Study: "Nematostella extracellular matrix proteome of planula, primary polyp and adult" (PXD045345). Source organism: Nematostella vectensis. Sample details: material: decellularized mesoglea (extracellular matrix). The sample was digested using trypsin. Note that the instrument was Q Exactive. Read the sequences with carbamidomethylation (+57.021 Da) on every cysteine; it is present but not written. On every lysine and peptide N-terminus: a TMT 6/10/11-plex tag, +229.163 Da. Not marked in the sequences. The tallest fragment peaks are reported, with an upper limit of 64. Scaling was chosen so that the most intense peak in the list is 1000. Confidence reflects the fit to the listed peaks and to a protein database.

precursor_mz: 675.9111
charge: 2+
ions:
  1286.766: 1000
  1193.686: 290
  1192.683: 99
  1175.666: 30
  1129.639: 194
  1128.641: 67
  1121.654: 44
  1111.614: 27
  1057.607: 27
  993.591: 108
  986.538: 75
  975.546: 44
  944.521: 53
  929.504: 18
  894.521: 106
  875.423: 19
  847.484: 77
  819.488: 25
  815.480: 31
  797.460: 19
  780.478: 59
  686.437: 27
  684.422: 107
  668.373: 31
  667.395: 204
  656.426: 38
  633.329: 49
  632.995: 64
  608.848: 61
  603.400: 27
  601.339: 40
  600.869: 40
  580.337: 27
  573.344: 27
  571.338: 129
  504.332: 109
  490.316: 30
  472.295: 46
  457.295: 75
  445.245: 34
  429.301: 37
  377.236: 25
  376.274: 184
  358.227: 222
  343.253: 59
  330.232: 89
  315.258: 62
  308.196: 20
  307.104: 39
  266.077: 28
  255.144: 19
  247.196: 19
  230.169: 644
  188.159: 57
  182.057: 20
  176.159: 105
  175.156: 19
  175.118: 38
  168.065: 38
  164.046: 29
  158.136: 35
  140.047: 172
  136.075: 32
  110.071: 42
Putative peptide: QVNLYQK
Est. probability: 0.99
Mods: only the fixed ones
Elemental formula: C56[13C]8H105N13[15N]2O16
Calculated monoisotopic mass: 1349.8073 Da
Matched intensity: 41%
Protein: FAD-binding PCMH-type domain-containing protein (NEMVEDRAFT_v1g50036, A7RU77)
Protein's organism: Nematostella vectensis
Order taken from the database: none
Peak assignments:
136.075  immonium Y
230.169  intact tag
330.232  a1
358.227  b1
376.274  y1
429.301  a2
457.295  b2
504.332  y2
571.338  b3
656.426  a4
667.395  y3
684.422  b4
780.478  y4
819.488  a5
847.484  b5
894.521  y5
975.546  b6
993.591  y6